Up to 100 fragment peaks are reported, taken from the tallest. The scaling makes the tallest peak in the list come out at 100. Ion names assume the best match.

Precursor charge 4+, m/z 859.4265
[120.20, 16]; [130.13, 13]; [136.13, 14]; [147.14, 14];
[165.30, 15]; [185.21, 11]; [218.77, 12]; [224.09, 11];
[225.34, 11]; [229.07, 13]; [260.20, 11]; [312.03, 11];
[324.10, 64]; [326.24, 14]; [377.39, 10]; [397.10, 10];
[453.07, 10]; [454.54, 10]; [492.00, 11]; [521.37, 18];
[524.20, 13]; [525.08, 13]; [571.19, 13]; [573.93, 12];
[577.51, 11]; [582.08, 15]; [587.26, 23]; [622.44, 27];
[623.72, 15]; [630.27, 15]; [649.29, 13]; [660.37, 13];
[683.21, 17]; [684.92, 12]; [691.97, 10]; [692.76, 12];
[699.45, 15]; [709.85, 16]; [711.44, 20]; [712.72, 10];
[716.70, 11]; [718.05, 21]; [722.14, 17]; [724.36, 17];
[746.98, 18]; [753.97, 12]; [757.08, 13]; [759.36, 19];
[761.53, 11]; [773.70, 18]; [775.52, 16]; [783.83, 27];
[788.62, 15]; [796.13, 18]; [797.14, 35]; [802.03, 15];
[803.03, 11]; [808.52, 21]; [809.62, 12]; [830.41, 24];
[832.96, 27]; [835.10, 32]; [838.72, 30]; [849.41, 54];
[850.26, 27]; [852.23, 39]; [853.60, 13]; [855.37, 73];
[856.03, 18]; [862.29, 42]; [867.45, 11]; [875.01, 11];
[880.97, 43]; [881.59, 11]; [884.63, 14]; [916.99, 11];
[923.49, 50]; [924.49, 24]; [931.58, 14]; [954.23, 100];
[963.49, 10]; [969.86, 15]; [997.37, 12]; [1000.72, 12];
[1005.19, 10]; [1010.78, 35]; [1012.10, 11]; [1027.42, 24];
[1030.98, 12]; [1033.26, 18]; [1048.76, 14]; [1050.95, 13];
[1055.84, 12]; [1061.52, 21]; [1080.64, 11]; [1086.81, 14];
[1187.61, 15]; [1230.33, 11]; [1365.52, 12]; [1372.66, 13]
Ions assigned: 147.14 -> y1 +K, 260.20 -> y2 +I, 521.37 -> y5 +GGF, 622.44 -> y6 +T, 808.52 -> y7 +W, 923.49 -> y8 +D, 1187.61 -> y10 +TY, 797.14 -> y21 3+, 1230.33 -> y22 2+ +A, 324.10 -> b2 +WH, 649.29 -> b5 +PDI, 954.23 -> b17 2+, 1010.78 -> b18 2+ +I, 849.41 -> a7, 855.37 -> precursor-H2O 4+, 120.20 -> F immonium, 136.13 -> Y immonium, 809.62 -> y7 iso1, 924.49 -> y8 iso1
Hits:
#1 WHPDIPMVATVKPGDDFIVETYDWTGGFIK 99%
Precursor mass error: +2.2 ppm; Intensity explained: 32%; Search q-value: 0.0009; Order not fixed by the main ion series: W1-H2, P3-I5, P6-V8, T10-F17, V19-E20, T21-Y22, G26-F28

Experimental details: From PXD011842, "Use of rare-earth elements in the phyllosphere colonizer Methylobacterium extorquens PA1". The sample derives from Methylorubrum extorquens PA1. Sample details: strain: PA1; material: bacterial cells; setting: in planta (Arabidopsis thaliana phyllosphere). The proteins had been digested by trypsin. Mass spectrometer Orbitrap Fusion, fragmentation HCD. Expect fragment mass errors of up to 0.5 m/z.